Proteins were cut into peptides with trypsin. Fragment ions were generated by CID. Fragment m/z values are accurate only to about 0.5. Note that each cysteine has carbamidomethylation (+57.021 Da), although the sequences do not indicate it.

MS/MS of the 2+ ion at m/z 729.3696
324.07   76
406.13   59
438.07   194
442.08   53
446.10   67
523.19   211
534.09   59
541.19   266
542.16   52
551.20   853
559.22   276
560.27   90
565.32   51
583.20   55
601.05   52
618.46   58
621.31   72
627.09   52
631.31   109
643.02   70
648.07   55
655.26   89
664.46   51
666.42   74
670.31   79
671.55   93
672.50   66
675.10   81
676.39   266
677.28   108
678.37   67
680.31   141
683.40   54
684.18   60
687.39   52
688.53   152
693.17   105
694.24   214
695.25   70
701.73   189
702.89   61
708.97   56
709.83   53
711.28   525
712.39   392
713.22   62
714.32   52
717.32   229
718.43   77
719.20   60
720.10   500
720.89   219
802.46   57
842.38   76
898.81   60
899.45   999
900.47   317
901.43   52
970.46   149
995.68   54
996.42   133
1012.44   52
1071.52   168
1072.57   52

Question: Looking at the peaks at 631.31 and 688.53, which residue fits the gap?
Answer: With a residue mass of 57.02, glycine (G) matches the gap of 57.22.

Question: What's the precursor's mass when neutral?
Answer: Take the m/z, subtract 1.00728, multiply what remains by 2, and you get 1456.725 Da.

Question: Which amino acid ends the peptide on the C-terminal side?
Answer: Residue: arginine (R).

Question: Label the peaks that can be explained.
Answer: y6 (560.27) | y7 +A (631.31) | y8 +G (688.53) | y10 +GG (802.46) | y11 +P (899.45) | y12 +A (970.46) | y13 +T (1071.52) | b6 (559.22) | y8-H2O (670.31) | b6-H2O (541.19) | prec-H2O²⁺ (720.10) | b6-H2O+i (542.16) | y11+i (900.47) | y13+i (1072.57)

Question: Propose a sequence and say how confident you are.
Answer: ATDVTAPGGGALAGGSR
ID confidence: very strong, 99%